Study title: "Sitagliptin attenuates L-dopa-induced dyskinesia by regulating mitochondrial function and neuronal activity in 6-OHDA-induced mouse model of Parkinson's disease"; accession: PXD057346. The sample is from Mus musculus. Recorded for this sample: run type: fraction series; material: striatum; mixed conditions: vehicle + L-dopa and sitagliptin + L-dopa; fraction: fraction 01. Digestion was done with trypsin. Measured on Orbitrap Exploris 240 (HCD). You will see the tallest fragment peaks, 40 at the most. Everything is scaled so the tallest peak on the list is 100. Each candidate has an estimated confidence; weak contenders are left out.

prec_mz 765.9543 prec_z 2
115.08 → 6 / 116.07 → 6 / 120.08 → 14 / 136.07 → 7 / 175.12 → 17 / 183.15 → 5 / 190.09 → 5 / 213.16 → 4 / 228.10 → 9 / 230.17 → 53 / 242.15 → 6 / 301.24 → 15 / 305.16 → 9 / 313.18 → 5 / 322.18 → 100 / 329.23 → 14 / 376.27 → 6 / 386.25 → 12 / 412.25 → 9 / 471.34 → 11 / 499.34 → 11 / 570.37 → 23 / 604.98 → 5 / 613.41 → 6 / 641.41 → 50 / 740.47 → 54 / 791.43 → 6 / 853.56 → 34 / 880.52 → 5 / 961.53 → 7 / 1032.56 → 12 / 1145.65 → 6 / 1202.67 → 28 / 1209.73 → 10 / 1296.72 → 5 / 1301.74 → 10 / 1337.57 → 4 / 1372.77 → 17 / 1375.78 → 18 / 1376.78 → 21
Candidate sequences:
1) (tmt)-VGLAAVIIQDFR, probability 99%
Chemical formula: C68[13C]4H120N17[15N]O18
Theoretical neutral mass: 1529.9133 Da
Intensity explained: 78%
Backbone bonds with an ion: 9 of 11
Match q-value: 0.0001
Species: Mus musculus
Ion assignments:
115.08 → 6 (unknown) / 116.07 → 6 (unknown) / 120.08 → 14 (Imm-F) / 136.07 → 7 (unknown) / 175.12 → 17 (y1) / 183.15 → 5 (unknown) / 190.09 → 5 (unknown) / 213.16 → 4 (int. VI) / 228.10 → 9 (unknown) / 230.17 → 53 (intact tag) / 242.15 → 6 (int. IQ) / 301.24 → 15 (a1) / 305.16 → 9 (y2-17) / 313.18 → 5 (int. GLAA) / 322.18 → 100 (y2) / 329.23 → 14 (b1) / 376.27 → 6 (unknown) / 386.25 → 12 (b2) / 412.25 → 9 (unknown) / 471.34 → 11 (a3) / 499.34 → 11 (b3) / 570.37 → 23 (b4) / 604.98 → 5 (unknown) / 613.41 → 6 (a5) / 641.41 → 50 (b5) / 740.47 → 54 (b6) / 791.43 → 6 (y6) / 853.56 → 34 (b7) / 880.52 → 5 (unknown) / 961.53 → 7 (y8) / 1032.56 → 12 (y9) / 1145.65 → 6 (y10) / 1202.67 → 28 (y11) / 1209.73 → 10 (b10) / 1296.72 → 5 (unknown) / 1301.74 → 10 (unknown) / 1337.57 → 4 (unknown) / 1372.77 → 17 (unknown) / 1375.78 → 18 (unknown) / 1376.78 → 21 (unknown)